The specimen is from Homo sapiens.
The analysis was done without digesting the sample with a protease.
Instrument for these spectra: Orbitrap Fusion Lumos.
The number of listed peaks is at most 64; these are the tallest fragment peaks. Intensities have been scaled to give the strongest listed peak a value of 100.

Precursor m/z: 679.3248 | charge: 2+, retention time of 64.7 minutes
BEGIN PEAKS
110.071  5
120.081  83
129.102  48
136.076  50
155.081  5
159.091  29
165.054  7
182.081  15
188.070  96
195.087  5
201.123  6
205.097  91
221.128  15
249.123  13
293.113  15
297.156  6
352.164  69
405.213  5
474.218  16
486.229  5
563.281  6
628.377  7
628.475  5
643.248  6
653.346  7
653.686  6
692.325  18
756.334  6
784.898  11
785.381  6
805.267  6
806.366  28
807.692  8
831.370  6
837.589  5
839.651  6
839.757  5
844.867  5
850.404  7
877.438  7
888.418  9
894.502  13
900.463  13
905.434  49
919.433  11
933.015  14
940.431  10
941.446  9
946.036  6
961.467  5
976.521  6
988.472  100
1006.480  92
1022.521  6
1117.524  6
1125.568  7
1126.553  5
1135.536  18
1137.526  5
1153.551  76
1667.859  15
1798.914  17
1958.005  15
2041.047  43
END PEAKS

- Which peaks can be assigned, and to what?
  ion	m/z
y(1)	205.097
y(2)	352.164
b(3)	405.213
b(5)	563.281
b(6)	692.325
b(7)	806.366
b(8)	905.434
b(9)	1006.480
b(10)	1153.551
b(9)-H2O	988.472
b(10)-H2O	1135.536
a(8)	877.438
int(VT)	201.123
int(TF-CO)	221.128
int(TF)	249.123
imm F	120.081
imm W	159.091

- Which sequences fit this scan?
  KEFSAENVTFW
Assignment confidence: 99%